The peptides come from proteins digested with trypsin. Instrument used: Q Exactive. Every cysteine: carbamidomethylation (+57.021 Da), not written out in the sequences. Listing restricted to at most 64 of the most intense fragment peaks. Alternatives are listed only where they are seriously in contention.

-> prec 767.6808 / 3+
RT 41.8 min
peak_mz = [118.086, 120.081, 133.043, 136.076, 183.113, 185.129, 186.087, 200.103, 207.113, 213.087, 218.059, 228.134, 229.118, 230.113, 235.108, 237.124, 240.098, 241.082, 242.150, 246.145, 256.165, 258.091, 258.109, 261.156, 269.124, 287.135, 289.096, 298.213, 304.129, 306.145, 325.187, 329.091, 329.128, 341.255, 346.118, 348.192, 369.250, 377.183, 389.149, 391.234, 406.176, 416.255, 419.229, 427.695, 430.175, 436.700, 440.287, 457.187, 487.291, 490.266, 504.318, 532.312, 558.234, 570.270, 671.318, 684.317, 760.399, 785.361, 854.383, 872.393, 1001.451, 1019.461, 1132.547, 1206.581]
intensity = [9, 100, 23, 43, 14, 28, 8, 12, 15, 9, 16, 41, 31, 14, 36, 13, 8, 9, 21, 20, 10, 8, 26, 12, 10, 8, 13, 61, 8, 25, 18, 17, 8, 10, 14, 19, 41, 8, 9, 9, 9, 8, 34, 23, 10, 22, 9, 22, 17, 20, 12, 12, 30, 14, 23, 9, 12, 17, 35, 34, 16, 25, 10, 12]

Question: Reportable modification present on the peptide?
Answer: Negative.

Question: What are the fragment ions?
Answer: 118.09 [y(1) +V], 246.15 [y(2) +Q], 406.18 [y(3) +C], 430.18 [b(4)], 558.23 [b(5) +Q], 671.32 [b(6) +L], 785.36 [b(7) +N], 872.39 [b(8) +S], 1019.46 [b(9) +F], 1132.55 [b(10) +L], 228.13 [y(2)-H2O], 229.12 [y(2)-NH3], 389.15 [y(3)-NH3], 854.38 [b(8)-H2O], 1001.45 [b(9)-H2O], 269.12 [internal GTQ-H2O], 287.14 [internal GTQ], 329.13 [internal PCA], 346.12 [internal QGC], 348.19 [internal SFL], 457.19 [internal PCAQ], 570.27 [internal PCAQL], 684.32 [internal PCAQLN], 120.08 [immonium F], 133.04 [immonium C(cam)], 136.08 [immonium Y]

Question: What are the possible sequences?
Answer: TPCAQLNSFLQEYGTQGCQV
Assignment confidence: firm
Alternatives: nothing close

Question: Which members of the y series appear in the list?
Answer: y1, y2 and y3.